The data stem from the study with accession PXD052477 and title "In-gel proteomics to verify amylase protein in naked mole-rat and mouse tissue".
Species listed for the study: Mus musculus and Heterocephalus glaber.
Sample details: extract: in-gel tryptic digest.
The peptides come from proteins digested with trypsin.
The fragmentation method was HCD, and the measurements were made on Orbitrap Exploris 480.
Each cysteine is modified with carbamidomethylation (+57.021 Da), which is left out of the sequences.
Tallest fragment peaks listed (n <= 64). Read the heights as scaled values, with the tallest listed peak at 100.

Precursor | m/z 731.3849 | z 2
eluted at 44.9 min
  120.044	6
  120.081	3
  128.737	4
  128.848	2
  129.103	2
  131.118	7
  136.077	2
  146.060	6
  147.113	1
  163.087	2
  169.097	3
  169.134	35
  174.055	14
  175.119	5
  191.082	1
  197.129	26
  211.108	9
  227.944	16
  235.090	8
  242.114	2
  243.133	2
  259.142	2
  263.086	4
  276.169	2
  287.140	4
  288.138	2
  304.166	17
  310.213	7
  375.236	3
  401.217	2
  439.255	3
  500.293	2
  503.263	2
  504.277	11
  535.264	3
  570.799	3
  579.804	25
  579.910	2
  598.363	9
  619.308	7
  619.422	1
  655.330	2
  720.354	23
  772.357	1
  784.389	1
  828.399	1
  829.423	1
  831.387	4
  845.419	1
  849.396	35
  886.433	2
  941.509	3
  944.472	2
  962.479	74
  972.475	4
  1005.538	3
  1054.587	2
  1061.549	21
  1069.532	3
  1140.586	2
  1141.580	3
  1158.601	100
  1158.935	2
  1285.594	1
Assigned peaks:
internal PV-CO	169.134
y1	175.119
internal PV	197.129
internal LE	243.133
y2-NH3	259.142
y2	276.169
b2	304.166
internal PVL	310.213
y3	375.236
b3	401.217
internal PVLE	439.255
y4	504.277
y10-H2O^2+	570.799
y10^2+	579.804
y5	619.308
internal PVLETD	655.330
y6	720.354
y7-H2O	831.387
y7	849.396
y8-H2O	944.472
y8	962.479
y9	1061.549
y10-H2O	1140.586
y10-NH3	1141.580
y10	1158.601
Likeliest peptide: LW[+3.9949]PVLETDEVTR 0.85; alternatively something unlisted 0.15
Modified residues: oxidation to kynurenine on W2
Formula: C65H104N16O22
Mass error: +2.8 ppm
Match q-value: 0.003
Residues whose order the peaks leave open: L1-W2